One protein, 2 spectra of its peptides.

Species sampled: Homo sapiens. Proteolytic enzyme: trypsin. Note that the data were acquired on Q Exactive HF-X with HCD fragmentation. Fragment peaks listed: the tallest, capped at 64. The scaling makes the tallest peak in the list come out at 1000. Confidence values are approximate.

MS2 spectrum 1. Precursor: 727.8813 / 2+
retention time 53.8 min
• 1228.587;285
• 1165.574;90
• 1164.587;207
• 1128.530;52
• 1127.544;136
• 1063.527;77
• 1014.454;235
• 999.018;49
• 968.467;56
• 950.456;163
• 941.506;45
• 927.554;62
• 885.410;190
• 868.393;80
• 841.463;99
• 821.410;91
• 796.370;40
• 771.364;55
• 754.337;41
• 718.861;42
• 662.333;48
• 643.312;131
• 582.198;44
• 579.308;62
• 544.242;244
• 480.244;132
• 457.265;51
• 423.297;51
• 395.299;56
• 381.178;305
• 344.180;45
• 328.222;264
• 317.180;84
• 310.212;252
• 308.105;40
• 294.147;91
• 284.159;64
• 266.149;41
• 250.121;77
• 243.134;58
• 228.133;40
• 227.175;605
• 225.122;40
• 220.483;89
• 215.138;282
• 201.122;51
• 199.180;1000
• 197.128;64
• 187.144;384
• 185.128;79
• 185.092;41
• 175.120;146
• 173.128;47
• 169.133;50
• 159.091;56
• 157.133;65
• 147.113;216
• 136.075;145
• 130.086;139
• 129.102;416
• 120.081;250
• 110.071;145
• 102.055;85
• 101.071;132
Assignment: ILTLENQVYSM(ox)K
Certainty: 99%
Ions assigned: Imm-Q (101.071), Imm-E (102.055), y1-H2O+ (129.102), y1-NH3+ (130.086), Imm-Y (136.075), y1+ (147.113), int LT-CO (187.144), int LT-H2O (197.128), a2+ (199.180), int LT (215.138), int LE-H2O (225.122), b2+ (227.175), int QV (228.133), int LE (243.134), y2+ (294.147), b3-H2O+ (310.212), y3-CH4SO+ (317.180), b3+ (328.222), int TLE (344.180), y3+ (381.178), b4-H2O+ (423.297), int LTLE (457.265), y4-CH4SO+ (480.244), y4+ (544.242), y5+ (643.312), y11-H2O++ (662.333), y6-NH3+ (754.337), y6+ (771.364), y7-CH4SO+ (821.410), y7-NH3+ (868.393), y7+ (885.410), y8-CH4SO+ (950.456), y8+ (1014.454), y9+ (1127.544), y10-CH4SO+ (1164.587), y10+ (1228.587)

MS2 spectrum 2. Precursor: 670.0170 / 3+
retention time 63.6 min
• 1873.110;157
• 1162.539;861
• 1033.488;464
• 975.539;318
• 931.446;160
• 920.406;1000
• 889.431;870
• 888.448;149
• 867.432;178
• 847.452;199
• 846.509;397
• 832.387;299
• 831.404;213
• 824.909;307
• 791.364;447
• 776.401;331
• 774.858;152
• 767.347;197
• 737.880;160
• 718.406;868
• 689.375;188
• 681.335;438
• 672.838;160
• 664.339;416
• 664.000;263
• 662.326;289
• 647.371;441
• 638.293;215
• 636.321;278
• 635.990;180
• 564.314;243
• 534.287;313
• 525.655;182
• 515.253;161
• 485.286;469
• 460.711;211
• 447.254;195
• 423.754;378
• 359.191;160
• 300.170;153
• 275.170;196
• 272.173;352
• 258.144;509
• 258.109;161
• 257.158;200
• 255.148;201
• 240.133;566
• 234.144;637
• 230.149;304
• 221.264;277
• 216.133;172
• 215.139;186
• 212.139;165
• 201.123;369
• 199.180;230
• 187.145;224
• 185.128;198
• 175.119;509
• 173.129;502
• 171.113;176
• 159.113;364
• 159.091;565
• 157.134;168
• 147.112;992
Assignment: SERAAFEELEKALSTAQK
Certainty: 99%
Ions assigned: y1+ (147.112), int AL-CO (157.134), int LS-CO (173.129), int AL (185.128), int LS (201.123), y2-H2O+ (257.158), y2-NH3+ (258.144), y2+ (275.170), y8++ (423.754), y4+ (447.254), b8++ (460.711), b5+ (515.253), y5+ (534.287), y6+ (647.371), b6+ (662.326), precursor-NH3+++ (664.339), b12++ (681.335), y7+ (718.406), b13++ (737.880), b7+ (791.364), y8+ (846.509), b16++ (867.432), b8+ (920.406), y9+ (975.539), b9+ (1033.488), b10+ (1162.539)

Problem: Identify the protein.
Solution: Golgin subfamily A member 4 (GOLGA4, Q13439).